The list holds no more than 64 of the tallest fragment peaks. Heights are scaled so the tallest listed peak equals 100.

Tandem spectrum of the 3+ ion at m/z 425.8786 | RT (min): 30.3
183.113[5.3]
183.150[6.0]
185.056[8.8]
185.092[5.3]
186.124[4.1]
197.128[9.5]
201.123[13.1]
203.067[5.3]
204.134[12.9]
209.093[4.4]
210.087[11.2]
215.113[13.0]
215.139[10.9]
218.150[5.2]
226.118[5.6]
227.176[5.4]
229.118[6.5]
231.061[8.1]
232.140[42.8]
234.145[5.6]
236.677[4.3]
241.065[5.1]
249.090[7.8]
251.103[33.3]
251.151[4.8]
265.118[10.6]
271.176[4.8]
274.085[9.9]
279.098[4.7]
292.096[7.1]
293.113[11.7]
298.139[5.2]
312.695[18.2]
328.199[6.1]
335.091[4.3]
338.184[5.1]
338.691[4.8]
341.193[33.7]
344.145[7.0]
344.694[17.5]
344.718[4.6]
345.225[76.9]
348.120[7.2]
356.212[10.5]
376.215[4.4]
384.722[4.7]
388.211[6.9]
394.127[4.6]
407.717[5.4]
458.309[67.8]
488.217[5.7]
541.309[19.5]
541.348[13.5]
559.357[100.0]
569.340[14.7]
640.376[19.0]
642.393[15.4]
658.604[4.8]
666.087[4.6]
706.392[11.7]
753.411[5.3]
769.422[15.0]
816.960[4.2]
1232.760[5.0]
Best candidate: IDDYEVSIHGK, probability 99%
Modified residues: none | Molecular formula: C56H86N14O20 | Theoretical neutral mass: 1274.6143 Da | Error: -0.2 ppm | Explained intensity: 16% | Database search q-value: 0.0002 | Source protein: SbsA Ig-like domain-containing protein (CT2013, Q8KAY5) | Order not shown by the fragments: I1-D2, S7-I8, G10-K11
Peak assignments:
m/z 186.124: y2-18
m/z 201.123: a2
m/z 204.134: y2
m/z 229.118: b2
m/z 341.193: y3
m/z 344.145: b3
m/z 541.309: y5
m/z 640.376: y6
m/z 769.422: y7
Likely also present: GSM(ox)TLLGR, charge 2, m/z 425.73; its peaks: y2 232.140, b3 292.096, y3 345.225, y4 458.309, y5 559.357, y6 706.392

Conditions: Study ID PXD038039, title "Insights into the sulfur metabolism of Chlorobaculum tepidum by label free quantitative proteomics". Sample origin: Chlorobaculum tepidum TLS. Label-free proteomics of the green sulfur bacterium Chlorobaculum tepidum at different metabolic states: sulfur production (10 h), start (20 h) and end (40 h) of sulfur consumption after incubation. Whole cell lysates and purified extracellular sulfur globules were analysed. Recorded for this sample: material: extracellular sulfur globules; time: 20 hours post incubation. enzyme=trypsin. The peptide ions were fragmented by HCD.